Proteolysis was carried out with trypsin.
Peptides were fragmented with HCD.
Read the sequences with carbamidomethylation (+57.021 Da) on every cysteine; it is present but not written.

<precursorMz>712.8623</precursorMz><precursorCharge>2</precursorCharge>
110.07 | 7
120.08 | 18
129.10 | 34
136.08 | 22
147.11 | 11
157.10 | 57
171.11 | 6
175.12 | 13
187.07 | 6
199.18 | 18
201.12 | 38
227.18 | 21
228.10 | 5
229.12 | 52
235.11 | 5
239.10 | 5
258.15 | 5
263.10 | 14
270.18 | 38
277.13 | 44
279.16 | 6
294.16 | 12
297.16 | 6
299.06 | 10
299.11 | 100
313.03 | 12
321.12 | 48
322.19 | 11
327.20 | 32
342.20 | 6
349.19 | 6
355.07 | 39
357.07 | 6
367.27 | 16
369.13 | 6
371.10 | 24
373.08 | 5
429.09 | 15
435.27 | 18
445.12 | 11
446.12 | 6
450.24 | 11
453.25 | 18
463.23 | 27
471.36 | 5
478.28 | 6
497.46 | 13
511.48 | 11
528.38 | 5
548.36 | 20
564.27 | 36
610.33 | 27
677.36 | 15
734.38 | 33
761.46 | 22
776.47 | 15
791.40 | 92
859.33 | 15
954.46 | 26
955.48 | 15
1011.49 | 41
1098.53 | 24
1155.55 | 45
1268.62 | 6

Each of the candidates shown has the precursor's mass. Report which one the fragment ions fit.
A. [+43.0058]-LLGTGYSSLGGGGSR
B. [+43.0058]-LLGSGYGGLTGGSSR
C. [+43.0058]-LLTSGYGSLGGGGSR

The answer is [+43.0058]-LLGSGYGGLTGGSSR, option B.

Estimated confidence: very strong
Interpreted peaks:
129.10,a1
136.08,immonium Y
157.10,b1
171.11,internal LG
175.12,y1
258.15,internal LGS
270.18,b2
327.20,b3
453.25,b5-18
463.23,y5
564.27,y6
677.36,y7
734.38,y8
791.40,y9
954.46,y10
1011.49,y11
1098.53,y12
1155.55,y13
1268.62,y14